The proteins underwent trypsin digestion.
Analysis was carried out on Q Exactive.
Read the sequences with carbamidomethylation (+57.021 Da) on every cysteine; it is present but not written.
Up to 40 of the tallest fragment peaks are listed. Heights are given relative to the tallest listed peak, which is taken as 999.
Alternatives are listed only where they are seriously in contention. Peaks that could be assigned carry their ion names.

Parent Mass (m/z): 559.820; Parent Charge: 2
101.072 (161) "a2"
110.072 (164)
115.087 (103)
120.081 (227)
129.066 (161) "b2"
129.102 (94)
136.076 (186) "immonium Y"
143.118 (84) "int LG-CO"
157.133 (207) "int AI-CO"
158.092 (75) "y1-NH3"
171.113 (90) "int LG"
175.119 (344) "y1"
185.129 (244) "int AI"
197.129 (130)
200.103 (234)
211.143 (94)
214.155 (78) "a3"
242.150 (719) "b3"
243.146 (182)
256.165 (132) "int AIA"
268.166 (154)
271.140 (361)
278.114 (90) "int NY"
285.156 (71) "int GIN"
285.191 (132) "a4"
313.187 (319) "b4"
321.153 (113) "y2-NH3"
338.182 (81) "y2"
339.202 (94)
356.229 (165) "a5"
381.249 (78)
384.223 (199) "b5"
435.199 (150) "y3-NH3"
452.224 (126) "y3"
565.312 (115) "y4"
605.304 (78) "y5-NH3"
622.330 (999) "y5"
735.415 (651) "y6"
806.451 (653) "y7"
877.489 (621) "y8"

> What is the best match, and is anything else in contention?
#1 GAIAALGINYR 0.99